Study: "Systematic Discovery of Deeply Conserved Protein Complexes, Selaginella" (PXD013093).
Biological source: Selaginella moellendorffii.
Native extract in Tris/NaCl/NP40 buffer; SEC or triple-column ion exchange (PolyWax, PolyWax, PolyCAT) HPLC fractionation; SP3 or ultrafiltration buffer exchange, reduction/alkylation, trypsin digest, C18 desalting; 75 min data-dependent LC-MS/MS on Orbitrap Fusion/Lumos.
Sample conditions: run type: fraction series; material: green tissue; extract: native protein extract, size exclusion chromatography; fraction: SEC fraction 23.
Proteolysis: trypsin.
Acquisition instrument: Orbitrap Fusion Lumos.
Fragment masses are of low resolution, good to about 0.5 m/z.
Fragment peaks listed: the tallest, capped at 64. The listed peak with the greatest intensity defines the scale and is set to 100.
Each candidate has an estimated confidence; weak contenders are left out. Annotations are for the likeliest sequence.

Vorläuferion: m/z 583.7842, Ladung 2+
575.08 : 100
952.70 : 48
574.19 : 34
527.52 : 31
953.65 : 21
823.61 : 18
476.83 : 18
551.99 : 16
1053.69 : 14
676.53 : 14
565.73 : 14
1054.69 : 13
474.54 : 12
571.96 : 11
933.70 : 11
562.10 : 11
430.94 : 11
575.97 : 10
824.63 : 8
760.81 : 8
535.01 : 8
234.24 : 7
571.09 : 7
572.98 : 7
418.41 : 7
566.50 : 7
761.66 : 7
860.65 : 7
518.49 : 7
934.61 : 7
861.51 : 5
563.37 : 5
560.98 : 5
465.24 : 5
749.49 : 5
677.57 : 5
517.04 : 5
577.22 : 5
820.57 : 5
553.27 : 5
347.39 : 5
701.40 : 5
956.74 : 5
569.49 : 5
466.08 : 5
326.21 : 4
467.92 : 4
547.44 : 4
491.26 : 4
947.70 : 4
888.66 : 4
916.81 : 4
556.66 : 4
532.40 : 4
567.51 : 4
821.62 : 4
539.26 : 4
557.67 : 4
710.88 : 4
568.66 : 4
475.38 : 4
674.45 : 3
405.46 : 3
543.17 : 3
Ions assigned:
* 234.24 = y2 +SK
* 347.39 = y3 +L
* 418.41 = y4 +A
* 547.44 = y5 +E
* 676.53 = y6 +E
* 823.61 = y7 +M[Oxidation]
* 952.70 = y8 +E
* 476.83 = y8^2
* 1053.69 = y9 +T
* 527.52 = y9^2
* 749.49 = b6
* 820.57 = b7 +A
* 933.70 = b8 +L
* 575.08 = precursor-18^2
* 677.57 = y6+i
* 824.63 = y7+i
* 953.65 = y8+i
Top candidate: ITEM[Oxidation]EEALSK [0.99]
Modified residues: oxidation on M4 | Monoisotopic mass: 1165.5537 Da | Error: +0.2 ppm | Matched intensity: 50% | Order not fixed by the main ion series: S9-K10